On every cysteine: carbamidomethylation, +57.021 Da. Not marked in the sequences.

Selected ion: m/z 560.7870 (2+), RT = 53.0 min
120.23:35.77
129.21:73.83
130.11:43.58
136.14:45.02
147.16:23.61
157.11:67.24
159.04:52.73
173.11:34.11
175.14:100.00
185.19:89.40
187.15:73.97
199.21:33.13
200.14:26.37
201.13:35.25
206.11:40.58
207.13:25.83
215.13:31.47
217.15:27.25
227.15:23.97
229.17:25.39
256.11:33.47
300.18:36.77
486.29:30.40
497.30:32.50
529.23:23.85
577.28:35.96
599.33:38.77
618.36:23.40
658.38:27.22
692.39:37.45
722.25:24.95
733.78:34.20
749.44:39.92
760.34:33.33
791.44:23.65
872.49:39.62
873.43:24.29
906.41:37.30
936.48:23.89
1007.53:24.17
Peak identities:
- 175.14: y1
- 577.28: y5
- 692.39: y6
- 791.44: y7
- 906.41: y8
- 1007.53: y9
- 215.13: b2
- 157.11: y1-H2O
- 187.15: a2
Top candidate: LTDVDLSAMR - near certain
Matched intensity: 28%
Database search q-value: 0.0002
Measured neutral mass: 1119.559 Da

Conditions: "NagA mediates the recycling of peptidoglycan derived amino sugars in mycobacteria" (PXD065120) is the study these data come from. The specimen is from Mycolicibacterium smegmatis. Sample details: material: whole cells; medium: Middlebrook 7H9; time: mid-exponential phase (OD600 0.8); genotype: wild type. The enzyme used for digestion was trypsin. Source instrument: Orbitrap Fusion. Fragment tolerance: 0.5 m/z.